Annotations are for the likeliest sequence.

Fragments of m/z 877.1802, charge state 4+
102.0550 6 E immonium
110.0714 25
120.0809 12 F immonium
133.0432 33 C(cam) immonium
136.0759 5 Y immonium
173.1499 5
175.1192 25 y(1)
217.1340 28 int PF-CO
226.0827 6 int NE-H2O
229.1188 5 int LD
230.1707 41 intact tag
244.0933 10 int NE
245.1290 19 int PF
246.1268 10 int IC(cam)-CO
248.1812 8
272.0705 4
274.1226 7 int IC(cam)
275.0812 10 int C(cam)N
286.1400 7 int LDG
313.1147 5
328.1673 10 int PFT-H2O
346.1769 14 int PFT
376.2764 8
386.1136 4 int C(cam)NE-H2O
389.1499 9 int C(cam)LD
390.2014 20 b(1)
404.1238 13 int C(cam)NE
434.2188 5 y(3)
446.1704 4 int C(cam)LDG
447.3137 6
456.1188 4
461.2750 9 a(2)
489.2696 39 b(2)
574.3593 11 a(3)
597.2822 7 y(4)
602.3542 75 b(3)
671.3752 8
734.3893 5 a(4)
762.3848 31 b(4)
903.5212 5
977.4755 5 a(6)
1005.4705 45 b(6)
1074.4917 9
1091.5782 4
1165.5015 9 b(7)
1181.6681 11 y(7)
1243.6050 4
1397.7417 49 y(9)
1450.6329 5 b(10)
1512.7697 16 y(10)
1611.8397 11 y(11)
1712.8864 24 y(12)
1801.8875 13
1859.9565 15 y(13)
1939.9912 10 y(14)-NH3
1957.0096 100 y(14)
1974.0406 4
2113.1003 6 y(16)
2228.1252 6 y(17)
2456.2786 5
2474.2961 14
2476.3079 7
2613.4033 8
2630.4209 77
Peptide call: (tmt)-C(cam)VIC(cam)NEC(cam)LDGVPFTVDSENK(tmt)IYC(cam)VR (99%)
Elemental formula: C144[13C]8H243N37[15N]2O47S4 | Monoisotopic mass: 3504.6915 Da | Share of listed intensity explained: 78% | Source protein: LIM domain-containing protein 1 (LIMD1, Q9UGP4) | Precursor neutral mass: 3504.692 Da

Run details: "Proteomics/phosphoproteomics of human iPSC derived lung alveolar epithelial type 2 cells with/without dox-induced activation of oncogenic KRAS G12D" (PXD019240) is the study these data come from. Organism of origin: Homo sapiens. Experimental condition: strain: iPSC line with NKX2-1 GFP and SFTPC tdTomato reporters; material: iPSC-derived alveolar epithelial type 2 cells; genotype: doxycycline-inducible KRAS G12D in AAVS1; extract: whole proteome; tmt mix: doxycycline vs vehicle. Digested with trypsin. Data were collected on Q Exactive HF-X. Fragments with a clear isotope pattern were recalculated as singly charged ions.